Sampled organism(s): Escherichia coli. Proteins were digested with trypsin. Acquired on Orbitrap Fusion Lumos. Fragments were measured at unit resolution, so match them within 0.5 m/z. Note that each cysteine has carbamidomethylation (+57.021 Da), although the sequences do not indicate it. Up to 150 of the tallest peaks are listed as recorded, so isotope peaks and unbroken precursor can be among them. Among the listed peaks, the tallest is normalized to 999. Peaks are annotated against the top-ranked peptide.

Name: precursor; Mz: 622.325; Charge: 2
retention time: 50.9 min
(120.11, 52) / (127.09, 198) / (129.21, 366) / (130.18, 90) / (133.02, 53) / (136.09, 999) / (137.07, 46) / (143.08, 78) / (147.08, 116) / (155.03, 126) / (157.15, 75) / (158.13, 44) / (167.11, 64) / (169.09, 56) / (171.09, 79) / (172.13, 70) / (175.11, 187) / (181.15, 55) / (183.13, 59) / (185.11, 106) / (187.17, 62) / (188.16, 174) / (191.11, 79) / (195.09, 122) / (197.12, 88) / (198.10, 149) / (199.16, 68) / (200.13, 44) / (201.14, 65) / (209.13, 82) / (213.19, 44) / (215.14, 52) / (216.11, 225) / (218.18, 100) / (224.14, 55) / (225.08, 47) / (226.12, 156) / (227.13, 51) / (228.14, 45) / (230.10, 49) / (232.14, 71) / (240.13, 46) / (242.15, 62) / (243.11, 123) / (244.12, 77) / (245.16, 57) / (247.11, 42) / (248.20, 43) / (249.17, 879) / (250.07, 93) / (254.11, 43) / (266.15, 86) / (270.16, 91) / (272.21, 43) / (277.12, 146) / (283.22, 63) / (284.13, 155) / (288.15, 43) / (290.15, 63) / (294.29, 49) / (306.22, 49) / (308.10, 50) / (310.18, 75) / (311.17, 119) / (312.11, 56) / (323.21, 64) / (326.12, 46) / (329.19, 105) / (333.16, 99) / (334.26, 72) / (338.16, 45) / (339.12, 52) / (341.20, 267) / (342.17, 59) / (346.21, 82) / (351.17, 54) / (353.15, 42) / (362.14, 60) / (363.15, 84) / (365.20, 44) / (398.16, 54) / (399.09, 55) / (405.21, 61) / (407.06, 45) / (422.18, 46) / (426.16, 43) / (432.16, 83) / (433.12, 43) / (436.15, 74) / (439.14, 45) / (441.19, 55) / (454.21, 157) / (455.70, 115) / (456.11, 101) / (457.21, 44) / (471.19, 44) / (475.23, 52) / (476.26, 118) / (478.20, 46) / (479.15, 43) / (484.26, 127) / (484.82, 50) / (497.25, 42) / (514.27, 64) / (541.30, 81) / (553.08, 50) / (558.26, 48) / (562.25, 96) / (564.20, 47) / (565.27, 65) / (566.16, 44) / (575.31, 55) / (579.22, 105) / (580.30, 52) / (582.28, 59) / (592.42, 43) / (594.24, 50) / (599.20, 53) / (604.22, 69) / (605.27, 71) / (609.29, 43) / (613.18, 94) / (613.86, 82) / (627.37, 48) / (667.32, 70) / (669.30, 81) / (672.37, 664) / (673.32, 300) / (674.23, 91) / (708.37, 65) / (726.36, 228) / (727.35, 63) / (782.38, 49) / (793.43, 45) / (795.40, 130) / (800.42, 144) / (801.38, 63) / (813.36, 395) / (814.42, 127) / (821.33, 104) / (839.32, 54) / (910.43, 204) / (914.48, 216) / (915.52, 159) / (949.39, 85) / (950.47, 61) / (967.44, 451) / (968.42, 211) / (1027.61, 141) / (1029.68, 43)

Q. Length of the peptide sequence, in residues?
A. 12 residues in total.

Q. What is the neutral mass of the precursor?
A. Neutral mass = 2 × (m/z − 1.00728) = 1242.635 Da.

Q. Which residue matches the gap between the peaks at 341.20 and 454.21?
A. The interval measures 113.01 and matches leucine or isoleucine (L/I), residue mass 113.08.

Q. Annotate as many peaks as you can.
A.
y1	147.08
y2	284.13
y3	341.20
y4	454.21
y5	582.28
y6	669.30
y7	726.36
y8	813.36
y9	910.43
y9^2	455.70
y10	967.44
y10^2	484.26
b2	277.12
b6	575.31
y1-18	129.21
y2-18	266.15
y5-17	565.27
y7-18	708.37
y8-18	795.40
a2	249.17
a3	306.22
p-18^2	613.18
y7 iso1	727.35
y8 iso1	814.42
y10 iso1	968.42

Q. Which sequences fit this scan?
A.
- YLGPSGSQIGHK [99%]

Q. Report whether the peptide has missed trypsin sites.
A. None.

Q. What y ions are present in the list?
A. y1, y2, y3, y4, y5, y6, y7, y8, y9 and y10.

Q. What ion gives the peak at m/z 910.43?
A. For m/z 910.43, the assignment is y9: the last 9 residues (PSGSQIGHK), charge 1+.